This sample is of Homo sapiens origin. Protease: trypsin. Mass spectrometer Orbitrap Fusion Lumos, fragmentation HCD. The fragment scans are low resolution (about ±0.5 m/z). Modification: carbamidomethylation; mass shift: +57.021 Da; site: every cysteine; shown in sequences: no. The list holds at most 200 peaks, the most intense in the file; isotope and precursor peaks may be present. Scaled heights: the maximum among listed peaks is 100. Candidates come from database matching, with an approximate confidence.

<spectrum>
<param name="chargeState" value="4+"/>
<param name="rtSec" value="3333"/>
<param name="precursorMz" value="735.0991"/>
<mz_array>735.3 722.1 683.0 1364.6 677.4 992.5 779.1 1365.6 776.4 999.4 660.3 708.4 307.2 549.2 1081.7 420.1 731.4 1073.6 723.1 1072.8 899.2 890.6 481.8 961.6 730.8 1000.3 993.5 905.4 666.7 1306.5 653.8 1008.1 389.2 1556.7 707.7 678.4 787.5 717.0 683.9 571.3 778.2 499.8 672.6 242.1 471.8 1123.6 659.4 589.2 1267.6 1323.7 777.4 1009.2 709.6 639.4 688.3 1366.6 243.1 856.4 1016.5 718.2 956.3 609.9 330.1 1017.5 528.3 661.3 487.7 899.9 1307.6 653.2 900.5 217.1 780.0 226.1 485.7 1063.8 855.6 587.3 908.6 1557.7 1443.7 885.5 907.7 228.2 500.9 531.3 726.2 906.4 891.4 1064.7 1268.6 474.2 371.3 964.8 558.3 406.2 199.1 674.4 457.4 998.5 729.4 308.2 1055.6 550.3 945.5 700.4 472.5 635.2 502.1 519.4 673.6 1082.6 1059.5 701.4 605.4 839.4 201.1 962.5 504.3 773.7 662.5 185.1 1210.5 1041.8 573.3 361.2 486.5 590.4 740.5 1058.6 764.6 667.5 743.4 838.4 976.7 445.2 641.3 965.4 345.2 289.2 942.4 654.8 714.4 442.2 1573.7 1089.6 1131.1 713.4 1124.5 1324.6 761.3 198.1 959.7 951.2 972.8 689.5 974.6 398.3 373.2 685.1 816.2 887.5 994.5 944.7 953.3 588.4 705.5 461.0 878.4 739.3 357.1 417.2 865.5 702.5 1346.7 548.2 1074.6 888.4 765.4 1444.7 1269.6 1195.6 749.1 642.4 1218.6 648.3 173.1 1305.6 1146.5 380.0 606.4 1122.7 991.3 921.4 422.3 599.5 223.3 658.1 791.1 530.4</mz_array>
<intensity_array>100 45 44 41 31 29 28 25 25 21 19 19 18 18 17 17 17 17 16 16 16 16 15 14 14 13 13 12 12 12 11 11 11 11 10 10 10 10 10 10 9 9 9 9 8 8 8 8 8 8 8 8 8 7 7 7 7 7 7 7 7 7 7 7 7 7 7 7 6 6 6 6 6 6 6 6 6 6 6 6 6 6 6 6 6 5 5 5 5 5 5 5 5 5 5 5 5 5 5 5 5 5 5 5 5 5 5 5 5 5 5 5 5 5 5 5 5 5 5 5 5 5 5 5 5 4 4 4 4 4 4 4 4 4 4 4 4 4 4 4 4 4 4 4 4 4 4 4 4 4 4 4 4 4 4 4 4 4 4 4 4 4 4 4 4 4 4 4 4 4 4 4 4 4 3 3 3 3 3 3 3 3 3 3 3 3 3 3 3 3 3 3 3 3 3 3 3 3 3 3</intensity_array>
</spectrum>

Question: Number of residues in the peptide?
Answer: The peptide is 25 residues long.

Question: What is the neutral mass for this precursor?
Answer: 2936.367 Da = 4 × (m/z − 1.00728).

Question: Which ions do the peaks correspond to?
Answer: 307.2 [y2 +CK], 420.1 [y3 +L], 549.2 [y4 +E], 677.4 [y5 +Q], 776.4 [y6 +V], 905.4 [y7 +E], 992.5 [y8 +S], 1123.6 [y9 +M], 1267.6 [y11 +GS], 1364.6 [y12 +P], 683.0 [y12++], 739.3 [y13++ +I], 961.6 [y17++], 406.2 [b3 +QNY], 856.4 [b7], 1016.5 [b8 +C], 1323.7 [b11 +PPL], 1573.7 [b13 +HI], 787.5 [b13++], 1081.7 [b19++], 1131.1 [b20++ +V], 289.2 [y2-H2O], 660.3 [y5-NH3], 1346.7 [y12-H2O], 226.1 [b2-NH3], 573.3 [b5-NH3], 999.4 [b8-NH3], 1305.6 [b11-H2O], 1306.5 [b11-NH3], 389.2 [b3-NH3 or y6++], 899.2 [y23+++ or b16-H2O++], 550.3 [y4 iso1], 661.3 [y5-NH3 iso1], 678.4 [y5 iso1], 777.4 [y6 iso1], 906.4 [y7 iso1], 993.5 [y8 iso1], 1000.3 [b8-NH3 iso1], 1124.5 [y9 iso1], 1268.6 [y11 iso1], 1307.6 [b11-NH3 iso1], 1324.6 [b11 iso1], 1365.6 [y12 iso1]

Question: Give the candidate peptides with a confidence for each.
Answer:
- QNYLAEHCPPLHIPGSMSEVQELCK | 0.99

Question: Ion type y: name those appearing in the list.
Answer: y2, y3, y4, y5, y6, y7, y8, y9, y11, y12, y13 and y17.

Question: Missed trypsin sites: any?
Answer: None.

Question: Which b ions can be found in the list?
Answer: b3, b7, b8, b11, b13, b19 and b20.

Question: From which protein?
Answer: Troponin I, fast skeletal muscle (TNNI2, P48788), residues 42 to 66.